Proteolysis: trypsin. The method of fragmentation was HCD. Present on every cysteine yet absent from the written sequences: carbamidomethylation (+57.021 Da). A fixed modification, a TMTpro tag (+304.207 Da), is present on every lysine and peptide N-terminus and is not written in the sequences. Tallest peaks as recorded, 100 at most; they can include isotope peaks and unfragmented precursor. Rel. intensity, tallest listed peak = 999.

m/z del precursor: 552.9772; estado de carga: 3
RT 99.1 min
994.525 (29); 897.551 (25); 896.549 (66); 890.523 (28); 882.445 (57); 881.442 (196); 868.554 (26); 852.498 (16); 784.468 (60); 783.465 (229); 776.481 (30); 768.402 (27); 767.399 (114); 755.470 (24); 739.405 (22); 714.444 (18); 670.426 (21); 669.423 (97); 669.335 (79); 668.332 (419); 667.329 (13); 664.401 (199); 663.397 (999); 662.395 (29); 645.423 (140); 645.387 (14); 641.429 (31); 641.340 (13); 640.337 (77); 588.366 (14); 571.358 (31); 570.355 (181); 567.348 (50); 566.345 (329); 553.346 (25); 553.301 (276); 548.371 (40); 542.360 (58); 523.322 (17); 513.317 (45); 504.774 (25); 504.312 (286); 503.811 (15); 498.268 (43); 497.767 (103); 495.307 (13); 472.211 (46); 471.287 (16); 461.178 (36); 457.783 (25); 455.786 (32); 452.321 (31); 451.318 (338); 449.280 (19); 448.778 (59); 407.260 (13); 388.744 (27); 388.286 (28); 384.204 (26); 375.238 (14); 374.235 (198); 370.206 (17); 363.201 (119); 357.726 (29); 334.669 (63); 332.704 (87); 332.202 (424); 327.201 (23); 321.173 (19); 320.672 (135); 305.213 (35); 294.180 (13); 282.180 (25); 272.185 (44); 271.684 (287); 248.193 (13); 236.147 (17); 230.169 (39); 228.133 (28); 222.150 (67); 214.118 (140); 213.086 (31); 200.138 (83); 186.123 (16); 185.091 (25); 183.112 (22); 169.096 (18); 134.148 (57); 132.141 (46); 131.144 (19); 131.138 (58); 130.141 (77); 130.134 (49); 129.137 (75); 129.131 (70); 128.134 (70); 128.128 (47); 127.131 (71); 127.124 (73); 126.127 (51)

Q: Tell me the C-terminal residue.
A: K = lysine.

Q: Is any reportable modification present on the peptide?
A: Yes, this peptide carries phosphorylation on S1.

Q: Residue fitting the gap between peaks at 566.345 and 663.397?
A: Difference 97.052, in line with proline (P) (residue mass 97.053).

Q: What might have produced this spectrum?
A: S[Phospho]PVVNLPDK
Confidence: confident
Alternatives: none

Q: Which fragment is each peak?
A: 126.127 -> reporter, 127.124 -> reporter, 127.131 -> reporter, 128.128 -> reporter, 128.134 -> reporter, 129.131 -> reporter, 129.137 -> reporter, 130.134 -> reporter, 130.141 -> reporter, 131.138 -> reporter, 131.144 -> reporter, 132.141 -> reporter, 134.148 -> reporter, 185.091 -> int. PD-CO, 186.123 -> int. VN-CO, 200.138 -> int. NL-CO, 213.086 -> int. PD, 214.118 -> int. VN, 228.133 -> int. NL, 305.213 -> intact tag, 327.201 -> int. VNL, 332.202 -> y3++, 332.704 -> y3++ iso1, 388.744 -> y4++, 451.318 -> y1+, 452.321 -> y1+ iso1, 471.287 -> b2-H3PO4+, 472.211 -> b1+, 523.322 -> int. PVVNL, 566.345 -> y2+, 567.348 -> y2+ iso1, 570.355 -> b3-H3PO4+, 571.358 -> b3-H3PO4+ iso1, 640.337 -> a3+, 641.340 -> a3+ iso1, 645.387 -> y3-H2O+, 663.397 -> y3+, 664.401 -> y3+ iso1, 668.332 -> b3+, 669.335 -> b3+ iso1, 669.423 -> b4-H3PO4+, 670.426 -> b4-H3PO4+ iso1, 739.405 -> a4+, 767.399 -> b4+, 768.402 -> b4+ iso1, 776.481 -> y4+, 783.465 -> b5-H3PO4+, 784.468 -> b5-H3PO4+ iso1, 881.442 -> b5+, 882.445 -> b5+ iso1, 890.523 -> y5+, 896.549 -> b6-H3PO4+, 897.551 -> b6-H3PO4+ iso1, 994.525 -> b6+

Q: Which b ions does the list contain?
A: b1, b3, b4, b5 and b6.